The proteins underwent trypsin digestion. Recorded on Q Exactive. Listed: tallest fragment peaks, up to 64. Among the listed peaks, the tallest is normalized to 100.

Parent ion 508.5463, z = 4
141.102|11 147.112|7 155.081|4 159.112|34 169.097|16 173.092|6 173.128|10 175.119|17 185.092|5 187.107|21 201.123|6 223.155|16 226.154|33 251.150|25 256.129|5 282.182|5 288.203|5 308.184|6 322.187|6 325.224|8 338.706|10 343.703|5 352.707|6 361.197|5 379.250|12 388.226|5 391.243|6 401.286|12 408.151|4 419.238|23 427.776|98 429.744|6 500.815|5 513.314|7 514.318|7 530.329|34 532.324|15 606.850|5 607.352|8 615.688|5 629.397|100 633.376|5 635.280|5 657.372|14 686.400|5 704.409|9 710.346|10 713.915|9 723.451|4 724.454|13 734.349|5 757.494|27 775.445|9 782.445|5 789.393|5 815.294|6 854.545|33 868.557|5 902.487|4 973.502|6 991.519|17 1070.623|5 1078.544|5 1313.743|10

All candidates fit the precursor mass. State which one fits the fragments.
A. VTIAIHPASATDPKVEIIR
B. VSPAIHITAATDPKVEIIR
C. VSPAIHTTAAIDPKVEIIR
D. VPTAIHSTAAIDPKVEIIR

Selected: B, VSPAIHITAATDPKVEIIR.

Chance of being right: 99%
Peak assignments: 155.081: TA-H2O internal; 159.112: a2; 169.097: b2-H2O; 173.092: TA internal; 175.119: y1; 185.092: SP internal; 187.107: b2; 223.155: IH-CO internal; 226.154: PK internal; 251.150: IH internal; 256.129: SPA internal; 282.182: PAI internal; 288.203: y2; 322.187: AIH internal; 325.224: PKV internal; 379.250: y6(2+); 401.286: y3; 419.238: PAIH internal; 427.776: y7(2+); 530.329: y4; 532.324: PAIHI internal; 606.850: y11(2+); 615.688: y17(3+); 629.397: y5; 657.372: y12(2+); 713.915: y13(2+); 757.494: y6; 782.445: y14(2+); 854.545: y7; 1070.623: y9; 1313.743: y12